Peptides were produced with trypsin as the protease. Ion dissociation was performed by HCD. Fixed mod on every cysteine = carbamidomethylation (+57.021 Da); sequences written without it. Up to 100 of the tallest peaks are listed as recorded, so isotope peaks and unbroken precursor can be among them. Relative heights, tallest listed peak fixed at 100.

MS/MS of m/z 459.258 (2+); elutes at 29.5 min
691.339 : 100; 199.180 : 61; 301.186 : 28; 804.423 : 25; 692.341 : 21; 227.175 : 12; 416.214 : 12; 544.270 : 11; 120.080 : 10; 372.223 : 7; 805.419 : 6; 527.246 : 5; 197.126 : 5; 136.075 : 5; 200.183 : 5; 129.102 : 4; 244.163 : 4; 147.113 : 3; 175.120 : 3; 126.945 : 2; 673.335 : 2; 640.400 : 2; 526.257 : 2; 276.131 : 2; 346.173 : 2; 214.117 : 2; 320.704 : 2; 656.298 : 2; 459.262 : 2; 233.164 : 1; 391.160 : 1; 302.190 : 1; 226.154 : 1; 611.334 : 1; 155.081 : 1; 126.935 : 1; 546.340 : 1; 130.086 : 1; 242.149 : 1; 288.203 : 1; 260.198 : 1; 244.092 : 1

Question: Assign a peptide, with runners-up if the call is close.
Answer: LLFQDGPK (0.99)

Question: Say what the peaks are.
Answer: 120.08 [imm(F)], 129.10 [y1-H2O], 130.09 [y1-NH3], 147.11 [y1], 155.08 [int GP], 199.18 [a2], 200.18 [a2+i], 226.15 [y2-H2O], 227.18 [b2], 244.09 [int QD], 244.16 [y2], 276.13 [int FQ], 301.19 [y3], 302.19 [y3+i], 346.17 [y6²⁺], 391.16 [int FQD], 416.21 [y4], 526.26 [y5-H2O], 527.25 [y5-NH3], 544.27 [y5], 691.34 [y6], 692.34 [y6+i], 804.42 [y7], 805.42 [y7+i]

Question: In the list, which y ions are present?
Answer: y1, y2, y3, y4, y5, y6 and y7.